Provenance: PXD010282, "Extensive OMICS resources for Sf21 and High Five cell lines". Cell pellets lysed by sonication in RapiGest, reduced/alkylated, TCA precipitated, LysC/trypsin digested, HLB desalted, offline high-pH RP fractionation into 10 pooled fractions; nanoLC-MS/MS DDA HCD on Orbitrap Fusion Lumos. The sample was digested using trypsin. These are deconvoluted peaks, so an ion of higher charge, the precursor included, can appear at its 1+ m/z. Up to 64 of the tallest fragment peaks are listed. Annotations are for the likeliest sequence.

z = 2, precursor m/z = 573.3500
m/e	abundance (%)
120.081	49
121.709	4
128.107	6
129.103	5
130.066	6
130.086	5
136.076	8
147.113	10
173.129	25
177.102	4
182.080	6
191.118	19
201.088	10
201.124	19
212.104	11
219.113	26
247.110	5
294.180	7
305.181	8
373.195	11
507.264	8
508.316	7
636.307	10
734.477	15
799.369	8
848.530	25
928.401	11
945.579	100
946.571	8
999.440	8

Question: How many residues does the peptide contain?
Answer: It has 10 residues.

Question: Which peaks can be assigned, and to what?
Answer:
y1 +K: 147.113
y2 +F: 294.180
y4 +TL: 508.316
y6 +LI: 734.477
y7 +N: 848.530
y8 +P: 945.579
b2 +VT: 201.124
y1-H2O: 129.103
y1-NH3: 130.086
a2: 173.129
internal PN: 212.104
Imm-F: 120.081

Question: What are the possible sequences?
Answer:
1) VTPNLITLFK	firm

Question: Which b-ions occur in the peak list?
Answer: b2.

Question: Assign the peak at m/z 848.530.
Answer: At m/z 848.530 the ion is y7, which denotes the last 7 residues (NLITLFK), charge 1+.

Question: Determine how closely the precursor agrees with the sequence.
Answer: The calculated m/z equals 573.3501; accordingly, the error equals -0.1 ppm.